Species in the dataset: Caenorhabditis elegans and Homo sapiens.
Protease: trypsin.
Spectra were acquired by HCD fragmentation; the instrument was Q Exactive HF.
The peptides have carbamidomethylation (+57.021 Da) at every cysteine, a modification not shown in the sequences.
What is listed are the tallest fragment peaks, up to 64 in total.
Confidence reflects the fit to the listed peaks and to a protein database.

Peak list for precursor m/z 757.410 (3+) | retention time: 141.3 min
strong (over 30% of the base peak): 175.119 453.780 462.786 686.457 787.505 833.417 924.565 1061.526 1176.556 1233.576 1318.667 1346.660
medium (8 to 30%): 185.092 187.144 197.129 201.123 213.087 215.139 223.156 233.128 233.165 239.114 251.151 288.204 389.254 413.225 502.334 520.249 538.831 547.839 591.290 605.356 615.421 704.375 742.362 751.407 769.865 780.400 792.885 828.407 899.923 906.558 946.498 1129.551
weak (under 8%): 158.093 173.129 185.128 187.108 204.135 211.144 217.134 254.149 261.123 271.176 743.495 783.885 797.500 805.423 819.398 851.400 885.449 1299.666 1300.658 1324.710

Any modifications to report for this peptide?
Negative.

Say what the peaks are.
* 158.093 = y(1)-NH3
* 175.119 = y(1)
* 185.128 = internal AL
* 187.144 = internal LT-CO
* 197.129 = internal LT-H2O
* 215.139 = internal LT
* 223.156 = internal IH-CO
* 239.114 = internal HT
* 251.151 = internal IH
* 271.176 = y(2)-NH3
* 288.204 = y(2)
* 389.254 = y(3)
* 453.780 = y(8)-H2O(2+)
* 462.786 = y(8)(2+)
* 502.334 = y(4)
* 520.249 = b(4)
* 538.831 = y(10)-H2O(2+)
* 547.839 = y(10)(2+)
* 591.290 = b(5)
* 605.356 = y(11)(2+)
* 615.421 = y(5)
* 686.457 = y(6)
* 704.375 = b(6)
* 742.362 = b(13)(2+)
* 751.407 = parent-H2O(3+)
* 783.885 = b(14)-H2O(2+)
* 787.505 = y(7)
* 792.885 = b(14)(2+)
* 805.423 = a(7)
* 819.398 = b(15)-H2O(2+)
* 828.407 = b(15)(2+)
* 833.417 = b(7)
* 906.558 = y(8)-H2O
* 924.565 = y(8)
* 946.498 = b(8)
* 1061.526 = b(9)
* 1176.556 = b(10)
* 1233.576 = b(11)
* 1318.667 = a(12)
* 1346.660 = b(12)

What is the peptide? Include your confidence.
RFSEALELDDGIHTALLTLR
Match confidence: 0.99

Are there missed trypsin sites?
Count: 1. Location: after R1.

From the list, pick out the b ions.
b4, b5, b6, b7, b8, b9, b10, b11, b12, b13, b14 and b15.